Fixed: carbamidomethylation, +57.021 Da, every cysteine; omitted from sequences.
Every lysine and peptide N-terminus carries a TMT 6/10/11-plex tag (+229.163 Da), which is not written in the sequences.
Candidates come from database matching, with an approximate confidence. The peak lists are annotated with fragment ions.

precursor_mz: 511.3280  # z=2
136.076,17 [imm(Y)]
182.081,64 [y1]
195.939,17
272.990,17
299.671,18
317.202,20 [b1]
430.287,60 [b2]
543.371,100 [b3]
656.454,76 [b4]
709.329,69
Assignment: SLLLLAY - 99%
Modified residues: only the fixed ones; Formula: C47[13C]4H85N8[15N]O12; Precursor error: -0.8 ppm; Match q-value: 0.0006; From protein: Clathrin interactor 1 (Clint1, Q99KN9); Neutral mass: 1020.641 Da; Peptide ends: one end was not made by the enzyme; Order not fixed by the main ion series: L5-A6

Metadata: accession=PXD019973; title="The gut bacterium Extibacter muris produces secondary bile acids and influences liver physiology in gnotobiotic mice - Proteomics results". Species of origin: Mus musculus. Experimental condition: material: liver. Protein digestion was performed with trypsin. Acquisition was done on Q Exactive HF.